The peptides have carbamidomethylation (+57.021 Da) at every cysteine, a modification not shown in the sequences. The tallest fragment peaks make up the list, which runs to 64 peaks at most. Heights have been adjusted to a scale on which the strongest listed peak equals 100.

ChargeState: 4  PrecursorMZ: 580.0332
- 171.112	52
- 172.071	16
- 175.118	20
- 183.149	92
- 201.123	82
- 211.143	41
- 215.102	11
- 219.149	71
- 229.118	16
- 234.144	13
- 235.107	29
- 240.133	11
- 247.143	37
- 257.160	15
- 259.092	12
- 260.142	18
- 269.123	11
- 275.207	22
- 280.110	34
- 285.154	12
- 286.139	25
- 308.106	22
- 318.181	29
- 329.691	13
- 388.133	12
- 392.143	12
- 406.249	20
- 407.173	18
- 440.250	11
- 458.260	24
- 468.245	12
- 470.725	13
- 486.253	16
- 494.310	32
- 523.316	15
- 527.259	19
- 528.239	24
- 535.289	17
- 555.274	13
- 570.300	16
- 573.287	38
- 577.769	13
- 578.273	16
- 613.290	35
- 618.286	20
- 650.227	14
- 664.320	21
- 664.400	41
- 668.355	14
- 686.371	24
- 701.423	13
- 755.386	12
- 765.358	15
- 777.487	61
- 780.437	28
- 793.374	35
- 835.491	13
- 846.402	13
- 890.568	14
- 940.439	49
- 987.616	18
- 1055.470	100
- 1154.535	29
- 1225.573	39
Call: DIKESLCFVAVDFEEEMKK, very strong
Modified residues: only the fixed ones; Chemical formula: C102H161N23O34S2; Calculated monoisotopic mass: 2316.1018 Da; Error: +0.8 ppm; Matched intensity: 46%; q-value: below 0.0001
Ions assigned:
- 201.123: a2
- 229.118: b2
- 275.207: y2
- 286.139: AVD internal
- 318.181: FVA internal
- 388.133: EEE internal
- 392.143: DFE internal
- 406.249: y3
- 407.173: CFV internal
- 458.260: a4
- 468.245: b4-H2O
- 470.725: y7++
- 486.253: b4
- 528.239: y8++
- 535.289: y4
- 555.274: b5-H2O
- 573.287: b5
- 577.769: y9++
- 578.273: y9++ 13C
- 613.290: y10++
- 668.355: b6-H2O
- 686.371: b6
- 793.374: y6
- 846.402: b7
- 940.439: y7
- 1055.470: y8
- 1154.535: y9
- 1225.573: y10

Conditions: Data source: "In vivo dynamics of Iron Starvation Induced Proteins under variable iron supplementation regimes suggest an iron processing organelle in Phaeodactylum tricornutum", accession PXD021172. In terms of species, the sample is from Phaeodactylum tricornutum. Recorded for this sample: material: cells. Proteolytic enzyme: trypsin. The spectra were recorded on Q Exactive Plus.